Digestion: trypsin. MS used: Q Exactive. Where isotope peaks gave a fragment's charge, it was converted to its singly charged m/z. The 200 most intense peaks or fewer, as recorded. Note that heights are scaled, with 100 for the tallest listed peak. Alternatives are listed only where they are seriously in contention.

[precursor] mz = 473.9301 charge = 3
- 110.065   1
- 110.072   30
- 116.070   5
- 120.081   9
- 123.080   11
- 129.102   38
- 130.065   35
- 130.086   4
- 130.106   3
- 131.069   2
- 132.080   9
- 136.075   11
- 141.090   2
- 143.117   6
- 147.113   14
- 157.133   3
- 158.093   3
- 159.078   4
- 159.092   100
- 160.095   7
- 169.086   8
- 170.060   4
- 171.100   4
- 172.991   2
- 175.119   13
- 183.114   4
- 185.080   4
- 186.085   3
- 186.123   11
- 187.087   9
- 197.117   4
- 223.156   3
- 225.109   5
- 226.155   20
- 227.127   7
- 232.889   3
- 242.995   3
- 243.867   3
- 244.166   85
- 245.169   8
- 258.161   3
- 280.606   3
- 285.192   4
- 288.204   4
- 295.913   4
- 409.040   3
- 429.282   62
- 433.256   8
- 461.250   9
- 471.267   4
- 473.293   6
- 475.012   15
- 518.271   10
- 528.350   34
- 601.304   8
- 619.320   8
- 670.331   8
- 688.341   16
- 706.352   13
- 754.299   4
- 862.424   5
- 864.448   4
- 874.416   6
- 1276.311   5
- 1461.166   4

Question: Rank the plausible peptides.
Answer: {"[-17.0265]-QVIHGTSWVGKPK": "confident, 99%"}

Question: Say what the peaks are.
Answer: 110.07 imm(H) | 129.10 y1-H2O+ | 130.09 y1-NH3+ | 130.11 y1-H2O+ isotope | 147.11 y1+ | 159.09 imm(W) | 160.10 imm(W) isotope | 183.11 a2+ | 186.12 int. GK | 226.16 y2-H2O+ | 244.17 y2+ | 245.17 y2+ isotope | 285.19 int. VGK | 429.28 y4+ | 433.26 a4+ | 461.25 b4+ | 471.27 y9-H2O++ | 518.27 b5+ | 528.35 y5+ | 601.30 b6-H2O+ | 619.32 b6+ | 688.34 b7-H2O+ | 706.35 b7+ | 874.42 b8-H2O+

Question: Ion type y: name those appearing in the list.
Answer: y1, y2, y4 and y5.